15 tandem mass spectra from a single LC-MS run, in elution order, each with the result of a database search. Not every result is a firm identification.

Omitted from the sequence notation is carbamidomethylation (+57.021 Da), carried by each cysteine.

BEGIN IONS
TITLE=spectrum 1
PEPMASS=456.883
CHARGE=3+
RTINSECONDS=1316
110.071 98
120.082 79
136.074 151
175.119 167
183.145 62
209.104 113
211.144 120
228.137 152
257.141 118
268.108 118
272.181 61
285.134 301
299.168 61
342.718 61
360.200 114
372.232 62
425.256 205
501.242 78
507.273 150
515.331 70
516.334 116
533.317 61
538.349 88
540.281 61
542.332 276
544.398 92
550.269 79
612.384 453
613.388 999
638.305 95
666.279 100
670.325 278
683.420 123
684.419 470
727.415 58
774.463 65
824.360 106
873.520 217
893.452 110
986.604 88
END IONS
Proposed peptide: DGPFKADHYRY
Reliability: good, 90%
Competing matches: nothing close
Residues the ladder does not order: D1-P3, F4-K5, A6-D7, Y9-Y11
Fragment annotation: y3 = 501.242 | y4 = 638.305 | y6 = 824.360 | y8^2 = 550.269 | imm(H) = 110.071 | imm(F) = 120.082 | imm(Y) = 136.074

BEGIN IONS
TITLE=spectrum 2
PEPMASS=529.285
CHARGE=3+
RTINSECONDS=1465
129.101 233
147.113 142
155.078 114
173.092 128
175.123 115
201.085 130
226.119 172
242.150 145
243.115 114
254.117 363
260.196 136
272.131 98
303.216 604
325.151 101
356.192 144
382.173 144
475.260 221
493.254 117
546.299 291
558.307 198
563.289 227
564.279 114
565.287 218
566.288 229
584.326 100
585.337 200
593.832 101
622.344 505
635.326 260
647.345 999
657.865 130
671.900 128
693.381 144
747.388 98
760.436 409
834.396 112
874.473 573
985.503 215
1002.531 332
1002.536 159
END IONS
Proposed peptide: EAAAGALQNITAGDKR
Reliability: good, 90%
Competing matches: nothing close
Residues the ladder does not order: E1-A2, G13-D14, K15-R16
Fragment annotation: y2 = 303.216 | y4 = 475.260 | y5 = 546.299 | y6 = 647.345 | y7 = 760.436 | y8 = 874.473 | y9 = 1002.531 | y10^2 = 558.307 | y11^2 = 593.832 | y12^2 = 622.344 | y13^2 = 657.865 | y14^2 = 693.381 | b2 = 201.085 | y9-NH3 = 985.503 | y9-NH3^2 = 493.254 | b3-H2O = 254.117 | b4-H2O = 325.151 | b5-H2O = 382.173 | b7-H2O = 566.288 | a2 = 173.092 | int. LQ = 242.150 | int. LQN = 356.192

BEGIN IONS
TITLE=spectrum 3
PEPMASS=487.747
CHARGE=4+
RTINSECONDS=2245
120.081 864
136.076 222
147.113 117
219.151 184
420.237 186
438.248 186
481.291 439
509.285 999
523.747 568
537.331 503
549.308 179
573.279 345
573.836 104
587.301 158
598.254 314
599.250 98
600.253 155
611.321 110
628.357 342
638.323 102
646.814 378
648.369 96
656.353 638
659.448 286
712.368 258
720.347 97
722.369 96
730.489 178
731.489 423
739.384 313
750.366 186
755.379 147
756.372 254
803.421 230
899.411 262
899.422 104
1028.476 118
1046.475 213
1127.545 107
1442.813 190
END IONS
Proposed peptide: RPPSAFFVFCSDHRPK
Reliability: firm, 99%
Competing matches: nothing close
Residues the ladder does not order: R1-S4, S11-D12, H13-P15
Fragment annotation: y1 = 147.113 | y4 = 537.331 | y6 = 739.384 | y7 = 899.411 | y8 = 1046.475 | y8^2 = 523.747 | y9^2 = 573.279 | y10^2 = 646.814 | y11^2 = 720.347 | b4 = 438.248 | b5 = 509.285 | b6 = 656.353 | b7 = 803.421 | y6-NH3 = 722.369 | y8-H2O = 1028.476 | y9-H2O = 1127.545 | b4-H2O = 420.237 | a5 = 481.291 | a6 = 628.357 | imm(F) = 120.081
Apparently also in the isolation window: KSEIEYYAM[Oxidation]LAK, 3+, precursor 487.91. Ions: y5 = 549.308 | b5 = 587.301 | y6 = 712.368 | b6 = 750.366

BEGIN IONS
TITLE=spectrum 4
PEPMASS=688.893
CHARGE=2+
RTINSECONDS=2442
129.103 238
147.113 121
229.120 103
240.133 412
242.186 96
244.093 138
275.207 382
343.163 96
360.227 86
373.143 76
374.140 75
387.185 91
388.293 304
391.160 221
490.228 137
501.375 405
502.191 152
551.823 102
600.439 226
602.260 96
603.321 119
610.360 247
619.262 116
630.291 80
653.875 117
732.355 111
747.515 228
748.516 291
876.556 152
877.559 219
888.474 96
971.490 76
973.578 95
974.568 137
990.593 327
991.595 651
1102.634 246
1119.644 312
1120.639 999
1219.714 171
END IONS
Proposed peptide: ASVENEFVLLKK
Reliability: firm, 99%
Competing matches: nothing close
Residues the ladder does not order: A1-V3
Fragment annotation: y1 = 147.113 | y2 = 275.207 | y3 = 388.293 | y4 = 501.375 | y5 = 600.439 | y6 = 747.515 | y7 = 876.556 | y8 = 990.593 | y9 = 1119.644 | b4 = 387.185 | y1-H2O = 129.103 | y8-NH3 = 973.578 | b3-H2O = 240.133 | b9-H2O = 971.490 | int. VE = 229.120 | int. LK = 242.186 | int. EN = 244.093 | int. VEN = 343.163 | int. FVL = 360.227 | int. NEF = 391.160 | int. NEFV = 490.228

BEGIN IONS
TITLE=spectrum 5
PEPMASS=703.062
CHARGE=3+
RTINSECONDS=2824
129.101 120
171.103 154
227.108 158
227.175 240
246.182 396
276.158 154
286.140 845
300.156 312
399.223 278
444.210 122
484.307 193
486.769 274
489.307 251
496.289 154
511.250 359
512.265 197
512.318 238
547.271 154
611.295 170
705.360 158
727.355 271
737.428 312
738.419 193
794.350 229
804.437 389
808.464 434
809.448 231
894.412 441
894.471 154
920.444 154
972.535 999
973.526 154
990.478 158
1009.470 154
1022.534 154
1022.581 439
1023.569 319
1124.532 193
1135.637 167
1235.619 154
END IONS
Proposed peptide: KGVNLPGAAVDLPAVSEKDVK
Reliability: good, 90%
Competing matches: nothing close
Residues the ladder does not order: K1-L5, P6-A8, V10-D11, P13-A14, V15-E17, K18-D19, V20-K21
Fragment annotation: y2 = 246.182 | y4 = 489.307 | y7 = 804.437 | y9 = 972.535 | y9^2 = 486.769 | b5 = 512.318 | b8 = 737.428 | b9 = 808.464 | b11 = 1022.581 | b12 = 1135.637 | y1-H2O = 129.101 | int. AVD = 286.140 | int. AVDL = 399.223 | int. PGAAVD = 511.250

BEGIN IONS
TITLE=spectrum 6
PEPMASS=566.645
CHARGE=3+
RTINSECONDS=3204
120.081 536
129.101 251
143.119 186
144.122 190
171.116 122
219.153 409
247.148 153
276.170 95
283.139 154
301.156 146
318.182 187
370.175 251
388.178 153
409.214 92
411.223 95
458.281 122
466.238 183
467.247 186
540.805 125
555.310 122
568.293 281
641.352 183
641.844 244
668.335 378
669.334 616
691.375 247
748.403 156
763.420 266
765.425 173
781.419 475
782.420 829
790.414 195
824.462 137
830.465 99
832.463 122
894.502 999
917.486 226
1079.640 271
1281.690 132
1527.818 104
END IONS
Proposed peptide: AVFVSDGKILTTGFSR
Reliability: firm, 99%
Competing matches: nothing close
Residues the ladder does not order: A1-V2, S5-D6, G7-K8, F14-R16
Fragment annotation: y3 = 409.214 | y4 = 466.238 | y6 = 668.335 | y7 = 781.419 | y8 = 894.502 | y10 = 1079.640 | y12 = 1281.690 | y12^2 = 641.352 | y14 = 1527.818 | b2 = 171.116 | b3 = 318.182 | y7-H2O = 763.420 | a2 = 143.119 | imm(F) = 120.081

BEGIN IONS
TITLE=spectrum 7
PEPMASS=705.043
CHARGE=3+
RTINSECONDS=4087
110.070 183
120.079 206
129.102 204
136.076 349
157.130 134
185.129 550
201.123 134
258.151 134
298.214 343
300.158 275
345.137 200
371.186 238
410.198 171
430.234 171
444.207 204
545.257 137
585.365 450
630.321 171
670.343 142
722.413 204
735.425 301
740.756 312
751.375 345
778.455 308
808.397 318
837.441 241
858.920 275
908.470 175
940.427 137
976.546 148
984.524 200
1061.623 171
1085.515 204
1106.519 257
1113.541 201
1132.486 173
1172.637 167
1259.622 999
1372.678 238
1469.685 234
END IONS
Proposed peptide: LALVTGGEISSTFDHPELVK
Reliability: firm, 99%
Competing matches: nothing close
Residues the ladder does not order: L1-A2, E8-I9, S10-T12, P16-K20
Fragment annotation: y5 = 585.365 | y6 = 722.413 | y7 = 837.441 | y8 = 984.524 | y11 = 1259.622 | y11^2 = 630.321 | y13^2 = 751.375 | y15^2 = 808.397 | y16^2 = 858.920 | y17^2 = 908.470 | b2 = 185.129 | b3 = 298.214 | y1-H2O = 129.102 | int. VT = 201.123 | imm(H) = 110.070 | imm(F) = 120.079

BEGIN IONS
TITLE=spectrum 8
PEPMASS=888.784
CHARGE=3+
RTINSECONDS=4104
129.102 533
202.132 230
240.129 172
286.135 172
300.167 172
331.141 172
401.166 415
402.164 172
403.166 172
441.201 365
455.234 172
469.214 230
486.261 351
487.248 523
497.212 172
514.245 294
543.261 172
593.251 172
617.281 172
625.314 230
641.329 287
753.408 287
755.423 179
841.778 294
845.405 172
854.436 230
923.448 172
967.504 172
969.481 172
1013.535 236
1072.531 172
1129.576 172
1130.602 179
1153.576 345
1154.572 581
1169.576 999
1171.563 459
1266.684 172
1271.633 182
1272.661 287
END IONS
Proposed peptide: ADVDIKGPEIDIKTPDLDIEGPEGK
Reliability: good, 90%
Competing matches: nothing close
Residues the ladder does not order: A1-V3, K6-D11, I12-T14, L17-E20, G21-K25
Fragment annotation: y5 = 487.248 | y10 = 1072.531 | y11 = 1169.576 | b3 = 286.135 | b4 = 401.166 | b5 = 514.245 | b11 = 1153.576 | b16^2 = 854.436 | y1-H2O = 129.102 | b6-NH3 = 625.314

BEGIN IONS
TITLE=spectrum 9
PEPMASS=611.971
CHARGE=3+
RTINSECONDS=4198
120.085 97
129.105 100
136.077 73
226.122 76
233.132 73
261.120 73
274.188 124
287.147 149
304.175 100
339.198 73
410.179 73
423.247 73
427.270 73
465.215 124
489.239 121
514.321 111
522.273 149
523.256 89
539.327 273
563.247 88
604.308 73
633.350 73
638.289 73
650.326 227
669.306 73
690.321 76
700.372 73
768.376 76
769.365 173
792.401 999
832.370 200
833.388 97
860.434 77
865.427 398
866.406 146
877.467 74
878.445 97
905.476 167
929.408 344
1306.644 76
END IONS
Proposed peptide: FRPLYDIPYM[Oxidation]FEAR
Reliability: firm, 99%
Competing matches: nothing close
Residues the ladder does not order: F1-R2, P3-L4, F11-R14
Fragment annotation: y4 = 522.273 | y5 = 669.306 | y6 = 832.370 | y7 = 929.408 | y7^2 = 465.215 | b2 = 304.175 | b4 = 514.321 | b5^2 = 339.198 | b6 = 792.401 | b7 = 905.476 | y6-CH4SO = 768.376 | y7-CH4SO = 865.427 | b2-NH3 = 287.147 | int. PLYD = 489.239 | imm(Y) = 136.077

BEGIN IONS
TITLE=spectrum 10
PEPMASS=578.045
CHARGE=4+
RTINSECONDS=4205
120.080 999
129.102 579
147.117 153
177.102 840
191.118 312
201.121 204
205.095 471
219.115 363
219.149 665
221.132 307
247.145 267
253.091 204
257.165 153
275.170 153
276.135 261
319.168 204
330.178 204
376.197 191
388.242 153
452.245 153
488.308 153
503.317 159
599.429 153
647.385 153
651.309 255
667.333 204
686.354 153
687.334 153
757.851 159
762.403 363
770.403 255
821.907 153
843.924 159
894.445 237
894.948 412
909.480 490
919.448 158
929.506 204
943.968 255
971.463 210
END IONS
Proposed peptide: GFAFVTFDDHDSVDRIVIQK
Reliability: good, 90%
Competing matches: nothing close
Residues the ladder does not order: G1-F2, D8-I18, Q19-K20
Fragment annotation: y2 = 275.170 | y13^2 = 770.403 | y14^2 = 843.924 | y15^2 = 894.445 | y16^2 = 943.968 | b2 = 205.095 | b3 = 276.135 | y1-H2O = 129.102 | a2 = 177.102 | imm(F) = 120.080 | y15^2 isotope = 894.948

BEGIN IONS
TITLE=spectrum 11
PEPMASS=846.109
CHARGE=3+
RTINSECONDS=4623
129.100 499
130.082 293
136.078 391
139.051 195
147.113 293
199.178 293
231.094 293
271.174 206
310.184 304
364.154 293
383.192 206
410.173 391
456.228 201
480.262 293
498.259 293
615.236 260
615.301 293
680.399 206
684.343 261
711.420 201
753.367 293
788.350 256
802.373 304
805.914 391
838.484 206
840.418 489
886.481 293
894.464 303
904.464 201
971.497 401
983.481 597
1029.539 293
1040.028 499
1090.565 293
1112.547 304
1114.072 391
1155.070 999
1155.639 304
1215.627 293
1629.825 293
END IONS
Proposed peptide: KVTELGEELTDEERNLLSVAYK
Reliability: good, 90%
Competing matches: nothing close
Residues the ladder does not order: K1-V2, T3-E4, G6-D11, E12-R14, N15-L16, L17-A20
Fragment annotation: y1 = 147.113 | y6 = 680.399 | y17^2 = 983.481 | y18^2 = 1040.028 | y20^2 = 1155.070 | b11 = 1215.627 | b14 = 1629.825 | b20^2 = 1114.072 | prec-NH3^3 = 840.418 | imm(Y) = 136.078

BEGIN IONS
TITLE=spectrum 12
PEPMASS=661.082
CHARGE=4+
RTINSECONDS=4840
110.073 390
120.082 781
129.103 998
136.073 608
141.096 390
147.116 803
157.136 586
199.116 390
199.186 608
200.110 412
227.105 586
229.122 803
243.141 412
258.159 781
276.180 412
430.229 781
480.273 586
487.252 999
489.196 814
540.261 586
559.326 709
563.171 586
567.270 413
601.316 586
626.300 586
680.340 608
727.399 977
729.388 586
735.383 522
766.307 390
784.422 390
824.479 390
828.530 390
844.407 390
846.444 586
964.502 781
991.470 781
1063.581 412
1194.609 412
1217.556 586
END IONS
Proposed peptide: ADIDIKAPDVDISAPEFDIEGPEGK
Reliability: good, 90%
Competing matches: nothing close
Residues the ladder does not order: A1-A7, P8-A14, P15-E16, I19-E20, P22-K25
Fragment annotation: y4 = 430.229 | y5 = 487.252 | y7 = 729.388 | y8 = 844.407 | y9 = 991.470 | y11 = 1217.556 | b7 = 727.399 | y1-H2O = 129.103 | int. PEFD = 489.196 | imm(F) = 120.082

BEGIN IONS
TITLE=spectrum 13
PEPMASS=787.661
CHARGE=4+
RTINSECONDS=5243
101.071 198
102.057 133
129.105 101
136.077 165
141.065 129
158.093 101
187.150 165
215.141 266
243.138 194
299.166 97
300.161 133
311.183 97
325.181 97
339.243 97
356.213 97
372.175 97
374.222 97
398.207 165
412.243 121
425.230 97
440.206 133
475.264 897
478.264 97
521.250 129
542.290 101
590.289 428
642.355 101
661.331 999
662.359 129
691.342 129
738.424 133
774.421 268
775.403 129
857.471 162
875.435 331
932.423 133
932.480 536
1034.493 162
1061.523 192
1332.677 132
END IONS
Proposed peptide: TLQGLEIELQSQLSM[Oxidation]KASLEGTLADTQAR
Reliability: good, 90%
Competing matches: nothing close
Residues the ladder does not order: T1-L2, Q3-E6, I7-K16, A17-L19, G21-T22, Q27-R29
Fragment annotation: y3 = 374.222 | y4 = 475.264 | y5 = 590.289 | y6 = 661.331 | y7 = 774.421 | y9 = 932.480 | y10 = 1061.523 | y13 = 1332.677 | b2 = 215.141 | b6 = 642.355 | y1-NH3 = 158.093 | b3-H2O = 325.181 | imm(Q) = 101.071

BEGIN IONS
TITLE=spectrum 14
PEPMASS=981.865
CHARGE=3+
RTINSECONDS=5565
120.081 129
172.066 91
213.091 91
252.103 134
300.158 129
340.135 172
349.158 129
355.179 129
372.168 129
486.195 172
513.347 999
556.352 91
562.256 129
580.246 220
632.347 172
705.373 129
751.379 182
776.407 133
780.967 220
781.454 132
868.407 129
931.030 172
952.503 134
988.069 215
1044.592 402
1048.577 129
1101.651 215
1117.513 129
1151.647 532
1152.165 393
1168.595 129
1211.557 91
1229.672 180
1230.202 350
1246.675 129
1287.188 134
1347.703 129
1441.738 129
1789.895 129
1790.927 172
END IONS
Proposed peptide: EGNANGVTLLDALDAILPPSRPTDKPLR
Reliability: tentative, 60%
Competing matches: nothing close
Fragment annotation: y4 = 513.347 | y14^2 = 780.967 | y18^2 = 988.069 | y19^2 = 1044.592 | y21^2 = 1151.647 | b5 = 486.195 | y11-NH3 = 1246.675 | int. LDA = 300.158

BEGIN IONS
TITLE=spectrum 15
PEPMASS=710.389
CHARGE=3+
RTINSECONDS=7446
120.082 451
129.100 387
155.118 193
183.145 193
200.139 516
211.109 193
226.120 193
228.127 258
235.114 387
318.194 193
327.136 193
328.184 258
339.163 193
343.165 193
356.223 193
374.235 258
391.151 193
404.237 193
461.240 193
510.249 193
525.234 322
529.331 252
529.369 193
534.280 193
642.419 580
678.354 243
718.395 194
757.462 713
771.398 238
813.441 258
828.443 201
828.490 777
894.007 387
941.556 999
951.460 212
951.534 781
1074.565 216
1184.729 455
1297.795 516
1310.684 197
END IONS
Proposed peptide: NLDFQDVLDKLADLGIAIR
Reliability: good, 90%
Competing matches: nothing close
Residues the ladder does not order: N1-L2, F4-V7, D9-L11, L14-R19
Fragment annotation: y6 = 642.419 | y7 = 757.462 | y8 = 828.490 | y11 = 1184.729 | y12 = 1297.795 | y16^2 = 894.007 | y17^2 = 951.534 | b3 = 343.165 | b2-NH3 = 211.109 | b12-NH3^2 = 678.354 | a2 = 200.139 | imm(F) = 120.082

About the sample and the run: Sample organism: Cyprinus carpio. Recorded for this sample: material: skin mucus; treatment: Ichthyophthirius multifiliis exposure by cohabitation; time: 9 days post-exposure; group: exposed 9 days. Digestion: trypsin. Mass spectrometer used: TripleTOF 5600.